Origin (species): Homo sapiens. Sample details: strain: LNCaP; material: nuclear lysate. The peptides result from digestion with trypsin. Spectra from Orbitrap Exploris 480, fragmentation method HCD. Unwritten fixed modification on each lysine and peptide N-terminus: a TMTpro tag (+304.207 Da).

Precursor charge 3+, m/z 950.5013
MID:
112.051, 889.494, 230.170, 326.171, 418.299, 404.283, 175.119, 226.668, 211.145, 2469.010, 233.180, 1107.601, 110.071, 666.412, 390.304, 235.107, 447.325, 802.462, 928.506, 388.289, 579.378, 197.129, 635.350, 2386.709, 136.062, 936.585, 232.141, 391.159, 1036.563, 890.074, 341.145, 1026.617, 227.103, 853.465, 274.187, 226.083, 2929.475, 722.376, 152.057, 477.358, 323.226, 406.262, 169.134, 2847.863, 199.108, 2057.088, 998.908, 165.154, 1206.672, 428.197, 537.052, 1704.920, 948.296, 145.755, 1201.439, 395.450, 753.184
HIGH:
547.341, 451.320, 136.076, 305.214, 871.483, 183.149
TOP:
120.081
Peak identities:
y_1 +K 451.320
y_2 +Q 579.378
y_3 +S 666.412
y_5 +DF 928.506
b_1 +L 418.299
b_2 +E 547.341
b_5 +PAS 802.462
b_6 +S 889.494
b_7 +F 1036.563
b_8 +A 1107.601
b_9 +V 1206.672
b_6-H2O 871.483
a_1 390.304
internal-PLD 326.171
internal-NEP 341.145
internal-FNE 391.159
immonium F 120.081
intact tag 305.214
Leading candidate: LEPASSFAVDFNEPLDFSQK
Match probability: 0.99
Not ruled out: none close
Monoisotopic mass: 2848.4780 Da
Precursor mass error: +1.4 ppm
Share of listed intensity explained: 45%
Backbone bonds with an ion: 11 of 19
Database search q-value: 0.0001
Organism: Homo sapiens